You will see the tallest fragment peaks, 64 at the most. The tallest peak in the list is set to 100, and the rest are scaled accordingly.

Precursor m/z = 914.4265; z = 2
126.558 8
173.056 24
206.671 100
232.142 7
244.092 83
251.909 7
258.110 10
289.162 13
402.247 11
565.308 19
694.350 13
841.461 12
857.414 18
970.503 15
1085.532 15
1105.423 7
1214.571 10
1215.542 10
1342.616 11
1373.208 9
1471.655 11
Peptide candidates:
1. DGALEQEDIYEYLGGR (confidence 0.99)
PTMs: none
Elemental formula: C79H118N20O30
Monoisotopic mass: 1826.8323 Da
Precursor error: +3.4 ppm
Share of listed intensity explained: 63%
Bond coverage: 13 of 15
Source protein: TBP-interacting protein (PF0607, Q8U365)
Taxon: Pyrococcus furiosus
Interpreted peaks: b3 at 244.092, b2 at 173.056, y5 at 565.308, y7 at 857.414, y8 at 970.503, y9 at 1085.532, y3 at 289.162, y6 at 694.350, y4 at 402.247, y11 at 1342.616, y12 at 1471.655, y10 at 1214.571, int. EQ at 258.110, y2 at 232.142

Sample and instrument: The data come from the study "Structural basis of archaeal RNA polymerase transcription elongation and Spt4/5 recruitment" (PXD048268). Sample organism: Pyrococcus furiosus. Sample conditions: strain: HisOnly; material: His-tag affinity eluate from cell lysate; genotype: plasmid expressing 6xHis-tag only; treatment: pulldown bait: His-tag only (control); time: 12 hours growth; medium: half-strength SME with yeast extract, peptone, pyruvate; setting: 95 °C, anaerobic. Peptides were generated by digestion with trypsin. Mass spectrometer used: Q Exactive HF.